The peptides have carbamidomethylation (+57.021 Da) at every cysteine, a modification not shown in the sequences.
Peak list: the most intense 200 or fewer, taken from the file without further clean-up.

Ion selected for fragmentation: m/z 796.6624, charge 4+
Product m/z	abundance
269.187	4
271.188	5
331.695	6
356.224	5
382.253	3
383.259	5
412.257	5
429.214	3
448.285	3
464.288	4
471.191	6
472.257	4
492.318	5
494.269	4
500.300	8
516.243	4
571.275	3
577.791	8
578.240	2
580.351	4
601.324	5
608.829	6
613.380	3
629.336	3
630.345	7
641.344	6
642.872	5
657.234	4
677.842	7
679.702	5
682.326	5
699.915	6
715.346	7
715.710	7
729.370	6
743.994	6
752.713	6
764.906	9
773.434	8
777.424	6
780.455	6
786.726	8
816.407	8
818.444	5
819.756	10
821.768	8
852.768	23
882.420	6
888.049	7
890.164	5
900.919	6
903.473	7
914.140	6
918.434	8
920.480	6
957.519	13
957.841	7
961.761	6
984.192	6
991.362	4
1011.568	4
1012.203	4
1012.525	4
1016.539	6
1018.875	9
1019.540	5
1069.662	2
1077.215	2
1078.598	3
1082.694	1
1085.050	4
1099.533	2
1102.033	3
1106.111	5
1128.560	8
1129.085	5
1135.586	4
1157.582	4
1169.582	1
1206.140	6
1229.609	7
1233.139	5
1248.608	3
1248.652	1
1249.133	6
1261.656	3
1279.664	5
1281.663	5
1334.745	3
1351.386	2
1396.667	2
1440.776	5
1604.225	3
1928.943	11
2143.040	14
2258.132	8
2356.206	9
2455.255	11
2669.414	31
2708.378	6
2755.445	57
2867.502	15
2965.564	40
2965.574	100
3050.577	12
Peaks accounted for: 729.370 -> y6, 816.407 -> y7 +S, 1016.539 -> y9 +SL, 1281.663 -> y11 +KH, 641.344 -> y11²⁺, 900.919 -> y15²⁺, 1928.943 -> y16 +K, 2143.040 -> y18 +VD, 1128.560 -> y19²⁺ +L, 752.713 -> y19³⁺, 2755.445 -> y24, 2965.574 -> y26 +PL, 429.214 -> b4, 516.243 -> b5 +S, 629.336 -> b6 +I, 2455.255 -> b22, 1135.586 -> y10-H2O, 1169.582 -> y20-NH3²⁺
Plausible peptides:
#1 MSPLSIVTVLVDKIDMCKHSLSPEQDIK (confidence 90%)
Modifications: only the fixed ones
Share of listed intensity explained: 32%
Bonds covered: 12 of 27

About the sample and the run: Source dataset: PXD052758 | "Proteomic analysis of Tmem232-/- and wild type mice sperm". The sample derives from Mus musculus. Recorded for this sample: material: sperm from caudal epididymis; time: 8 weeks old; multiplexed genotypes: Tmem232 knockout and wild type. Digest: trypsin. Source instrument: timsTOF Pro. Fragment m/z values are singly charged equivalents where a charge could be assigned, and as recorded otherwise.